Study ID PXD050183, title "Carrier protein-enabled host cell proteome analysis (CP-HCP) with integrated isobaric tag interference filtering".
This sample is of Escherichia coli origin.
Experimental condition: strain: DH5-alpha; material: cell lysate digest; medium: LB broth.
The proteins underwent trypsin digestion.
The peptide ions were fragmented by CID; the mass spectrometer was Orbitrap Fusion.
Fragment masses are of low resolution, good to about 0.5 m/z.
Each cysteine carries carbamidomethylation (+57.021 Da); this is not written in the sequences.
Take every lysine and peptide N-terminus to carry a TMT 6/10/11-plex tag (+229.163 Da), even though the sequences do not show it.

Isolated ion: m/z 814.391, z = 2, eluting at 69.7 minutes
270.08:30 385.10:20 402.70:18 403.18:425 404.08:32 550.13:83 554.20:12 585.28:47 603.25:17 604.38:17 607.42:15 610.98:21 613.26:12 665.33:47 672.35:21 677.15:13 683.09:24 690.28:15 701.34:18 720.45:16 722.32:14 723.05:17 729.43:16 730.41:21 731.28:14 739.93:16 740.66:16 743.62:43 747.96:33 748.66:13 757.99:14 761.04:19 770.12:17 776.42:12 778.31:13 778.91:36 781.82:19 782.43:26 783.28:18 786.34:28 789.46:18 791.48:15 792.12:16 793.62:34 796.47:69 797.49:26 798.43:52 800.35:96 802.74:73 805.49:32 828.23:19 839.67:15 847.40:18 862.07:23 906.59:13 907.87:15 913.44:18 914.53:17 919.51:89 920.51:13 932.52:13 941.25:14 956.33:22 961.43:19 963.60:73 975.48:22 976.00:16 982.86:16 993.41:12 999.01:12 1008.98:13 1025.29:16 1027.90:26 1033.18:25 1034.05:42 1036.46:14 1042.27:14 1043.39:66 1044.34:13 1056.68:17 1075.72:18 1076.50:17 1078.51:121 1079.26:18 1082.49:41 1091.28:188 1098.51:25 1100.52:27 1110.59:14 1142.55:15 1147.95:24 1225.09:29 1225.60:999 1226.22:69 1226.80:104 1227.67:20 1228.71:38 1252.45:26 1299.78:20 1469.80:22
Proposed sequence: ELLSQYDFPGDD
Match probability: 0.99
Other candidates: none
Chemical formula: C70[13C]4H107N14[15N]O26
Calculated monoisotopic mass: 1626.7616 Da
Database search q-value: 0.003
From protein: Elongation factor Tu (tufA, P0A6N3)
Location: 156-167
Order taken from the database: E1-L3, P9-D12
Identified fragments: 403.18 -> y4+, 550.13 -> y5+, 665.33 -> y6+, 956.33 -> y8+, 1043.39 -> y9+, 585.28 -> b3+, 672.35 -> b4+, 800.35 -> b5+, 963.60 -> b6+, 1078.51 -> b7+, 1225.60 -> b8+, 385.10 -> y4-H2O+, 1252.45 -> y11-NH3+, 782.43 -> b5-H2O+, 805.49 -> parent-H2O++, 404.08 -> y4+ iso1, 1044.34 -> y9+ iso1